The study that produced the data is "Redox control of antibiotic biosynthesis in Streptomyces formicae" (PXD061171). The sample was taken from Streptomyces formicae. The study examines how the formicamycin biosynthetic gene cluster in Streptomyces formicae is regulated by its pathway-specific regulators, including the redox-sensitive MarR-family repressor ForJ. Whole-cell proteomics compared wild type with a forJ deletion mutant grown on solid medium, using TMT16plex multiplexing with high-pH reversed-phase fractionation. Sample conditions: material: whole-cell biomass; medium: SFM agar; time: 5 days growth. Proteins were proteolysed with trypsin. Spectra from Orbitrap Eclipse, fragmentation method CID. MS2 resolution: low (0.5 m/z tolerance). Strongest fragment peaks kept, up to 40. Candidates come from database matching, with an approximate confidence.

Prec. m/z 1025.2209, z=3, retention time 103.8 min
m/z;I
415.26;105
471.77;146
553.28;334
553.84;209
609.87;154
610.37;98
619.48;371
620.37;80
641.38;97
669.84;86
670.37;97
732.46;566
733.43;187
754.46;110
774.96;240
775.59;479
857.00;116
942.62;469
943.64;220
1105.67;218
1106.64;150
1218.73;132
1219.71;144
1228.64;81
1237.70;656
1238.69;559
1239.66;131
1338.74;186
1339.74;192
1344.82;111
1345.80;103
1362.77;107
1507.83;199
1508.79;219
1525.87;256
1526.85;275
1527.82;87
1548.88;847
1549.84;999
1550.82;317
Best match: [TMTpro]-QADLPLYLGSYPITPASDILHELSR (good, 90%)
Mods: a TMTpro tag on the N-terminus
Theoretical neutral mass: 3072.6456 Da
Share of listed intensity explained: 73%
Cleavages seen: 12 of 24
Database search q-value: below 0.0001
Species: Streptomyces formicae
Neutral mass: 3072.641 Da
Order not fixed by the main ion series: Q1-D3, G9-S10, P12-I13, P15-I19, H21-R25
Explained peaks: 1549.84 [y14 13C]; 1548.88 [y14]; 1237.70 [y11]; 732.46 [b4]; 1238.69 [y11 13C]; 942.62 [b6]; 1526.85 [b11 13C]; 1525.87 [b11]; 774.96 [y14++]; 943.64 [b6 13C]; 1508.79 [b11-NH3]; 1105.67 [b7]; 1507.83 [b11-H2O]; 1339.74 [y12 13C]; 733.43 [b4 13C]; 1338.74 [y12]; 609.87 [b8++]; 1106.64 [b7 13C]; 1218.73 [b8]; 1344.82 [b10-H2O]; 754.46 [y6]; 1362.77 [b10]; 415.26 [b5++]; 641.38 [y5]; 669.84 [y12++]; 1228.64 [y22++]